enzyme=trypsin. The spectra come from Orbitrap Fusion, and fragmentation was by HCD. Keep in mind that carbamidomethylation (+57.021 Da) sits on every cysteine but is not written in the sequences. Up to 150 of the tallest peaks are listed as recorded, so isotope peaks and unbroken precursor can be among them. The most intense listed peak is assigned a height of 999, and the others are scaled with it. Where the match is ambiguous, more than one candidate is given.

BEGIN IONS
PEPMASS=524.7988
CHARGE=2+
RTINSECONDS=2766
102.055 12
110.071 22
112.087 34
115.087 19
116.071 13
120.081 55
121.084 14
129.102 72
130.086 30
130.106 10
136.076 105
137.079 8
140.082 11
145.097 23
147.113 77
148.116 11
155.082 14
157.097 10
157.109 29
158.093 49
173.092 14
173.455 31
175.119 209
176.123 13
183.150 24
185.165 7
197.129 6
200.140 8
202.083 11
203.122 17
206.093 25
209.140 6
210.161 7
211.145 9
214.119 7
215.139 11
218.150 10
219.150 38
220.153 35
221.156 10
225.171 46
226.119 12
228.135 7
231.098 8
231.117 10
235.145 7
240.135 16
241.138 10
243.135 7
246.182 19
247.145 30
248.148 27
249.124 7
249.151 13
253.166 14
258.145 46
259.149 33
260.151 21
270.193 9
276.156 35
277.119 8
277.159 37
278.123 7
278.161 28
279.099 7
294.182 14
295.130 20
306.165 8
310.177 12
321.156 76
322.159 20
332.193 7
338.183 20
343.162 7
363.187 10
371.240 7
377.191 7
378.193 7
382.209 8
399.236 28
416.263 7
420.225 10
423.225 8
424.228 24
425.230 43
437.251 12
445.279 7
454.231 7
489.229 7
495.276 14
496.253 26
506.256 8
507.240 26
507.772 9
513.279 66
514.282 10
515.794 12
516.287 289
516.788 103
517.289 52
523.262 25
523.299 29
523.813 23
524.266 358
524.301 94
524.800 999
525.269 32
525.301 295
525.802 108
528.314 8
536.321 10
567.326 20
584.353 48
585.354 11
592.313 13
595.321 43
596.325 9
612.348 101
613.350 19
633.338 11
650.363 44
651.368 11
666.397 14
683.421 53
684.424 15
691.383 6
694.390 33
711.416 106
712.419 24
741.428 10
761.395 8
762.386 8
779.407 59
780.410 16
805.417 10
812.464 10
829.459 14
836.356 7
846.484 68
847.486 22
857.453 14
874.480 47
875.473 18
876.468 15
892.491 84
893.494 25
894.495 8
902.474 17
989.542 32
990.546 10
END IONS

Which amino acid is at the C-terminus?
R (arginine).

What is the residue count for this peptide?
8 residues.

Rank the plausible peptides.
* RLENVVYR (0.99)

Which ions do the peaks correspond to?
Imm-E at 102.055; Imm-R-NH3 at 112.087; Imm-Y at 136.076; Imm-Y iso1 at 137.079; y1-H2O at 157.109; y1-NH3 at 158.093; y1 at 175.119; y1 iso1 at 176.123; int(NV) at 214.119; int(LE-CO) at 215.139; int(LE) at 243.135; b2-NH3 at 253.166; b2 at 270.193; y2-NH3 at 321.156; y2-NH3 iso1 at 322.159; y2 at 338.183; int(ENV) at 343.162; a3 at 371.240; b3-NH3 at 382.209; b3 at 399.236; y3-NH3 at 420.225; y3 at 437.251; b4-NH3 at 496.253; b4 at 513.279; b4 iso1 at 514.282; precursor-H2O^2 at 515.794; precursor-NH3^2 at 516.287; precursor-NH3^2 iso1 at 516.788; precursor-NH3^2 iso2 at 517.289; precursor^2 at 524.800; precursor^2 iso1 at 525.301; precursor^2 iso2 at 525.802; y4 at 536.321; a5 at 584.353; a5 iso1 at 585.354; b5-NH3 at 595.321; b5-NH3 iso1 at 596.325; b5 at 612.348; b5 iso1 at 613.350; y5-NH3 at 633.338; y5 at 650.363; y5 iso1 at 651.368; a6 at 683.421; a6 iso1 at 684.424; b6-NH3 at 694.390; b6 at 711.416; b6 iso1 at 712.419; y6-H2O at 761.395; y6-NH3 at 762.386; y6 at 779.407; y6 iso1 at 780.410; a7 at 846.484; a7 iso1 at 847.486; b7-NH3 at 857.453; b7 at 874.480; y7 at 892.491; y7 iso1 at 893.494; y7 iso2 at 894.495

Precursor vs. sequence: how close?
The error is +0.5 ppm, given a calculated m/z of 524.7985.

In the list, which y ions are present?
y1, y2, y3, y4, y5, y6 and y7.

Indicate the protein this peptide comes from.
Small ribosomal subunit protein uS4 (rpsD, Q8RE43), residues 89 to 96.